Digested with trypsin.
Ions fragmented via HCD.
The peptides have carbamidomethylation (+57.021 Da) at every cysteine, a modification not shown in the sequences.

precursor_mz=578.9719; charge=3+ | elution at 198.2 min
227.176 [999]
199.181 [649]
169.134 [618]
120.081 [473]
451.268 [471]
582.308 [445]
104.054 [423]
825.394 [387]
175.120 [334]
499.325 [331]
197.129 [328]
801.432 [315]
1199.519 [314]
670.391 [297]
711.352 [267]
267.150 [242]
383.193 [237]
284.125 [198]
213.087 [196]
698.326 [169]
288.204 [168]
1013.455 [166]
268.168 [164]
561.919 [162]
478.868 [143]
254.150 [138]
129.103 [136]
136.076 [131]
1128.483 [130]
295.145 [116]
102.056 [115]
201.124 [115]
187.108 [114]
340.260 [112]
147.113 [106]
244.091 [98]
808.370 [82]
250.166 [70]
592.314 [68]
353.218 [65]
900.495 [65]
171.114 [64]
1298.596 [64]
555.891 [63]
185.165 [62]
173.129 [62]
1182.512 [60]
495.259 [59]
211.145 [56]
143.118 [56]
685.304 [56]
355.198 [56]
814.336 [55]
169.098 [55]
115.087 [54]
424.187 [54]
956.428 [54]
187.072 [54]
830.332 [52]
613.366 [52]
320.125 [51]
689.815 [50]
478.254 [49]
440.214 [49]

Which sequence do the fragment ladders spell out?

A precursor at m/z 578.9719 with charge 3+ means a neutral mass of 1733.894 Da.

In the y series, reading runs from the C-terminus and begins at water plus a proton (19.018):
y1 175.120: +156.102 = R
y2 288.204: +113.084 = L/I
y3 451.268: +163.064 = Y
y4 582.308: +131.040 = M
y5 711.352: +129.044 = E
y6 825.394: +114.042 = N
y7 956.428: +131.034 = M
y8 1013.455: +57.027 = G
y9 1128.483: +115.028 = D
y10 1199.519: +71.036 = A
y11 1298.596: +99.077 = V
End of the y ladder to MH+: 436.31 = a gap, not read here

With a proton (1.007) as the starting point, the b ladder from the N-terminus reads:
b2 227.176: +226.169 = a mass that would fit L/I + L/I
b3 340.260: +113.084 = L/I

Given the precursor mass, the b ion at 340.260 and the y ion at 1298.596 break bonds that are 97.05 apart: P

Reading, N- to C-terminus: [226.169 Da]LPVADGMNEMYLR (unresolved stretches are given as masses). L is written for L/I.

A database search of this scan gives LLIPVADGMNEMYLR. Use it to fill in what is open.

- LL: calculated 226.168, observed 226.169
Whole peptide: calculated 1733.884 Da, measured 1733.894.

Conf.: almost certain
Peak assignments: immonium E 102.056, immonium M 104.054, immonium Y 136.076, int. VA-CO 143.118, int. PV-CO 169.134, int. VA 171.114, y1 175.120, int. AD 187.072, int. PV 197.129, a2 199.181, int. IP 211.145, b2 227.176, int. NE 244.091, int. PVA 268.168, y2 288.204, b3 340.260, int. PVAD 383.193, int. PVADG 440.214, y3 451.268, y4 582.308, y12-NH3++ 689.815, y12++ 698.326, y5 711.352, y6-NH3 808.370, y6 825.394, y7 956.428, y8 1013.455, y9 1128.483, y10 1199.519, y11 1298.596